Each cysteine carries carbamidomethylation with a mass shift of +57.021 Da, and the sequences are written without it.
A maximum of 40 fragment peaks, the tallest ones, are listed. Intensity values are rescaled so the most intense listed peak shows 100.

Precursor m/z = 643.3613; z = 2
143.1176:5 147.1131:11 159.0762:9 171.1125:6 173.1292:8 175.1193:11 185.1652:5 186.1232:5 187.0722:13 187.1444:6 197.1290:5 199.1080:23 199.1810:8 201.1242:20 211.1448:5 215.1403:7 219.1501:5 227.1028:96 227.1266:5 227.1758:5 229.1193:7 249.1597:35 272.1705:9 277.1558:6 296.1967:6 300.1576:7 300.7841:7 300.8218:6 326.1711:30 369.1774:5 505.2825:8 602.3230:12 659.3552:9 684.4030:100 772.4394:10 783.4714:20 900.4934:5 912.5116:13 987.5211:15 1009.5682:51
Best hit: LYPEVPEILGR (99%)
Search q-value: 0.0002 | Source protein: Magnesium-dependent phosphatase 1 (Mdp1, D4A4U3) | Protein positions: 47-57 | Precursor neutral mass: 1284.708 Da
Ion assignments: int. LG-CO at 143.1176 | int. LG at 171.1125 | y1 at 175.1193 | int. VP at 197.1290 | int. PE-CO at 199.1080 | int. IL-CO at 199.1810 | int. EV-CO at 201.1242 | int. PE at 227.1028 | int. IL at 227.1758 | int. EV at 229.1193 | a2 at 249.1597 | b2 at 277.1558 | int. PEV at 326.1711 | y9²⁺ at 505.2825 | b5 at 602.3230 | y6 at 684.4030 | y7 at 783.4714 | y8 at 912.5116 | y9 at 1009.5682

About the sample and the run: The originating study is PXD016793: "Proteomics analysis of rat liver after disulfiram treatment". The sample material stems from Rattus norvegicus. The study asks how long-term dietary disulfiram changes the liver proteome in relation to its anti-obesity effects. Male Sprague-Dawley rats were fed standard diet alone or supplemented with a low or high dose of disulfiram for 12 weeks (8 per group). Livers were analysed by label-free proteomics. Sample conditions: strain: Sprague-Dawley; material: liver; treatment: disulfiram; dose: 100 mg/kg body weight; medium: standard diet; time: 12 weeks. The proteins were cleaved with trypsin. Spectra were recorded on Q Exactive using HCD fragmentation.